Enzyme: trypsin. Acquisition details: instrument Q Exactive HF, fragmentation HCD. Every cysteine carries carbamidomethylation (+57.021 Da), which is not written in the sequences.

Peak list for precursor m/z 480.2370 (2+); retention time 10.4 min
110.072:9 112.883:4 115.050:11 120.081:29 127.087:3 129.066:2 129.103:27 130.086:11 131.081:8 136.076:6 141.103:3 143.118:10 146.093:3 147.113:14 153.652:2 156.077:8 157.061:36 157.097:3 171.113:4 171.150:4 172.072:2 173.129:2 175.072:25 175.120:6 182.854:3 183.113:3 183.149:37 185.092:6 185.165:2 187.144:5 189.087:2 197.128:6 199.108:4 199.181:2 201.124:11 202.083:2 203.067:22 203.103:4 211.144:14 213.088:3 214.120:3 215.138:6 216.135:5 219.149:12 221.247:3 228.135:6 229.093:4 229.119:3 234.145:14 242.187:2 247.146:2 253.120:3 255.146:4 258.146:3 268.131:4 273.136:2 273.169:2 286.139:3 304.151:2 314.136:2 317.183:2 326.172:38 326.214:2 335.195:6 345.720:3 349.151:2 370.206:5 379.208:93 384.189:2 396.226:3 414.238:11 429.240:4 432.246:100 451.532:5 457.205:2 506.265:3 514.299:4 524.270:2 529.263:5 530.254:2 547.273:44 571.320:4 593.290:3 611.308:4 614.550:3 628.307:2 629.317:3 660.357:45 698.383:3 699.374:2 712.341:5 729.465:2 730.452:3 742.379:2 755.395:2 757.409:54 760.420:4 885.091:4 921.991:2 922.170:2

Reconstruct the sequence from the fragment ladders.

The precursor's neutral mass is 958.459 Da, given m/z 480.2370 and charge 2+.

y ladder (C-terminus first), start = water + proton (19.018):
y1 147.113: +128.095 = K
y2 234.145: +87.032 = S
y3 335.195: +101.050 = T
y4 432.246: +97.051 = P
y5 547.273: +115.027 = D
y6 660.357: +113.084 = L/I
y7 757.409: +97.052 = P
Step from the final y ion to the whole peptide (MH+): 202.06 = a gap, perhaps A + M, or D + S

Together the steps give [202.06]PLDPTSK, with each open stretch written as its mass. Each L may be isoleucine.

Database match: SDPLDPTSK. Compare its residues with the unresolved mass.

- SD: calculated 202.059, observed 202.06
Its calculated mass is 958.461 Da, and the precursor gives 958.459.

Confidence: confident
Ions assigned: y1-H2O+ 129.103; y1-NH3+ 130.086; y1+ 147.113; internal PT-CO 171.113; a2+ 175.072; internal PL-CO 183.149; internal DP-CO 185.092; internal TS 189.087; internal PT 199.108; internal LD-CO 201.124; b2+ 203.067; internal PL 211.144; internal DP 213.088; y2-H2O+ 216.135; internal LD 229.119; y2+ 234.145; internal PTS-H2O 268.131; internal PTS 286.139; internal DPT 314.136; y3-H2O+ 317.183; internal DPL 326.172; y3+ 335.195; y7-H2O++ 370.206; y7++ 379.208; y4-H2O+ 414.238; y4+ 432.246; internal PLDPT 524.270; y5-H2O+ 529.263; y5+ 547.273; internal PLDPTS 611.308; y6+ 660.357; y7+ 757.409